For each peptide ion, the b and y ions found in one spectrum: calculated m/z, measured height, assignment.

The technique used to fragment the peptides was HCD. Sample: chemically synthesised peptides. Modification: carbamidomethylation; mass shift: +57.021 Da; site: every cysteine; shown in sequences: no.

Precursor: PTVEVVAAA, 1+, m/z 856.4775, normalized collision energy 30
199.11 140 b2
298.18 420 b3
427.22 999 b4
526.29 939 b5
625.36 260 b6
696.39 190 b7
767.43 80 b8

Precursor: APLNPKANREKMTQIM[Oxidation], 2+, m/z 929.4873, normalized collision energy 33
166.05 266 y1
169.10 466 b2
279.14 289 y2
282.18 266 b3
396.22 599 b4
621.37 89 b6
726.39 155 b13 2+
731.88 355 y12 2+
788.90 200 y13 2+
790.42 688 b14 2+
846.96 999 b15 2+
893.97 244 y15 2+
1219.69 155 b11
1237.60 155 y10
1365.70 89 y11
1462.75 311 y12

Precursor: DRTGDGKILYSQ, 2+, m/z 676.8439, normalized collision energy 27
147.08 490 y1
234.11 999 y2
272.14 70 b2
365.68 40 b7 2+
373.18 30 b3
397.17 480 y3
422.22 170 b8 2+
430.20 40 b4
478.76 250 b9 2+
510.26 200 y4
545.23 509 b5
560.29 569 b10 2+
602.25 70 b6
603.81 460 b11 2+
619.33 649 y11 2+
623.34 70 y5
730.35 300 b7
808.46 190 y7
843.43 400 b8
956.52 569 b9
1081.55 40 y10
1119.58 410 b10
1206.61 90 b11

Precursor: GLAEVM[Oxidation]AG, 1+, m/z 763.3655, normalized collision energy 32
147.08 20 y2
171.11 210 b2
242.15 500 b3
294.11 999 y3
371.19 709 b4
393.18 420 y4
470.26 240 b5
593.26 70 y6
617.30 150 b6
688.33 60 b7

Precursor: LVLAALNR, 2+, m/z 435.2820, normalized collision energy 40
175.12 370 y1
213.16 420 b2
289.16 90 y2
326.24 30 b3
402.25 120 y3
473.28 400 y4
544.32 689 y5
657.40 999 y6
756.47 100 y7

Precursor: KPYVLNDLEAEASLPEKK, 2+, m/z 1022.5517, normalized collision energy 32
147.11 65 y1
226.15 180 b2
275.21 311 y2
389.22 115 b3
404.25 33 y3
488.29 246 b4
501.30 999 y4
601.37 164 b5
614.39 98 y5
701.42 82 y6
715.41 49 b6
772.46 131 y7
830.44 98 b7
901.50 65 y8
909.98 49 y16 2+
943.52 65 b8
958.50 197 y17 2+
972.54 115 y9
1072.57 82 b9
1101.58 115 y10
1143.60 33 b10
1214.66 131 y11
1272.65 82 b11
1329.69 98 y12
1343.68 65 b12
1430.72 82 b13
1443.73 147 y13
1543.80 197 b14
1556.82 197 y14
1655.89 82 y15
1818.95 65 y16

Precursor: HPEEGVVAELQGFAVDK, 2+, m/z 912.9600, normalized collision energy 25
147.11 143 y1
235.12 999 b2
262.14 190 y2
361.21 95 y3
432.25 143 y4
493.20 48 b4
623.81 95 b12 2+
636.34 143 y6
649.29 95 b6
732.86 48 b14 2+
748.36 95 b7
764.39 48 y7
819.40 48 b8
844.43 904 y16 2+
877.48 95 y8
948.44 95 b9
1006.52 95 y9
1061.53 48 b10
1077.56 190 y10
1176.63 143 y11
1189.58 95 b11
1332.72 48 y13
1461.76 95 y14
1464.71 48 b14
1590.80 380 y15
1687.85 48 y16

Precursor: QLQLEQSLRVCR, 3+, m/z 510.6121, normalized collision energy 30
175.12 50 y1
242.15 90 b2
295.66 20 y4 2+
352.21 60 y5 2+
370.21 20 b3
395.72 90 y6 2+
434.22 30 y3
459.75 350 y7 2+
524.27 729 y8 2+
580.81 989 y9 2+
644.84 999 y10 2+
701.39 160 y11 2+

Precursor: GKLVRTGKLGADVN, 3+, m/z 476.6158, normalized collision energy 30
133.06 999 y1
186.12 310 b2
232.13 60 y2
299.21 80 b3
505.83 30 b10 2+
541.35 140 b11 2+
554.38 30 b5
565.32 100 y11 2+
598.86 819 b12 2+
621.86 470 y12 2+
648.39 360 b13 2+
655.42 50 b6
712.45 30 b7